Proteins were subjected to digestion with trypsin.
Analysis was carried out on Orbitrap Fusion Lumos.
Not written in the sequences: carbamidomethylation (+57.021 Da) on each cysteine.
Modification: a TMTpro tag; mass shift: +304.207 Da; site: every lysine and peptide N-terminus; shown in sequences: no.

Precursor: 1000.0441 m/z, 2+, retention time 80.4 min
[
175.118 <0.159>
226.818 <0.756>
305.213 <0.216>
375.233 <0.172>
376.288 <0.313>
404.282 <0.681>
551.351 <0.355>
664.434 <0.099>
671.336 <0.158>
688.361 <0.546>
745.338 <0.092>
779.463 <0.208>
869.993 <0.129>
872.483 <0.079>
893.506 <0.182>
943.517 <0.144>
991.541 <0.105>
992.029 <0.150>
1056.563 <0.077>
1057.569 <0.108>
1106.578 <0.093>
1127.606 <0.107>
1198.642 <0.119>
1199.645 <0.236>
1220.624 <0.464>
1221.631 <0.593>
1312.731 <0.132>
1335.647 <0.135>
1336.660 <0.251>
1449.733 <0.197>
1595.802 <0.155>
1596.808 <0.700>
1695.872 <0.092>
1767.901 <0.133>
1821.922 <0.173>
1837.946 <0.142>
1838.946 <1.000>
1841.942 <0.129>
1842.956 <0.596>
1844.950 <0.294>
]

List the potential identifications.
1. VFIDNYAAIPSESIR	0.99

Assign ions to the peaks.
404.282 -> b1, 1221.631 -> y11+i, 688.361 -> y6, 1220.624 -> y11, 551.351 -> b2, 376.288 -> a1, 305.213 -> intact tag, 779.463 -> b4, 893.506 -> b5, 375.233 -> y3, 175.118 -> y1, 671.336 -> y6-NH3, 1595.802 -> y14, 943.517 -> y9, 1335.647 -> y12, 1198.642 -> b8, 1127.606 -> b7, 664.434 -> b3, 1106.578 -> y10, 872.483 -> y8, 1056.563 -> b6